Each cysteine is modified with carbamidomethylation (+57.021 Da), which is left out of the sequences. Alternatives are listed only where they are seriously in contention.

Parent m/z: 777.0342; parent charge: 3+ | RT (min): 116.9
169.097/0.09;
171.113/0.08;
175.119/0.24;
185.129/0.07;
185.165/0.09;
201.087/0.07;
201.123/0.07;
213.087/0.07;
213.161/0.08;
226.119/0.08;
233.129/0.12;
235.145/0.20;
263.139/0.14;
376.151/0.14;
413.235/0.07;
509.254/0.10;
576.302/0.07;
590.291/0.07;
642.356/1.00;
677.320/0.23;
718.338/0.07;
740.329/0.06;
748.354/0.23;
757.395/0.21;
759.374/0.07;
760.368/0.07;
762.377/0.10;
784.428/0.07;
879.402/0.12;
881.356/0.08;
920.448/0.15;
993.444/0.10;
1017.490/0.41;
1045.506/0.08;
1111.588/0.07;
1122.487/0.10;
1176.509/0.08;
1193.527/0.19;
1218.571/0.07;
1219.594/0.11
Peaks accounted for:
y1 +R 175.119
y6 642.356
y8 +YD 920.448
y9 +P 1017.490
y9^2+ 509.254
y11 +SN 1218.571
b8-18 881.356
internal-PA 169.097
internal-LG 171.113
internal-AL 185.129
internal-LV-28 185.165
internal-TV 201.123
internal-DP 213.087
internal-LV 213.161
internal-PYD 376.151
Peptide matches:
- YGMSETVMLVSNPYDPALGER, probability 0.90
Formula: C101H157N25O34S2 | Precursor error: +1.8 ppm | Intensity explained: 49% | Bond coverage: 5 of 20 | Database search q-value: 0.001 | Organism: Cupriavidus metallidurans | Precursor neutral mass: 2328.081 Da

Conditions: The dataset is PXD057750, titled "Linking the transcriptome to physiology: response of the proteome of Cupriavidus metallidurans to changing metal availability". Sample: Cupriavidus metallidurans CH34. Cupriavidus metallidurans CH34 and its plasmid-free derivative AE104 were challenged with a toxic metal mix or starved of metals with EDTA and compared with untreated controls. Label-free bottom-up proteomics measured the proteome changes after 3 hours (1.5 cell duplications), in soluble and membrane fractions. Sample details: medium: Tris-buffered mineral salt medium with sodium gluconate. Digest: trypsin. The spectra come from Orbitrap Exploris 480, and fragmentation was by HCD.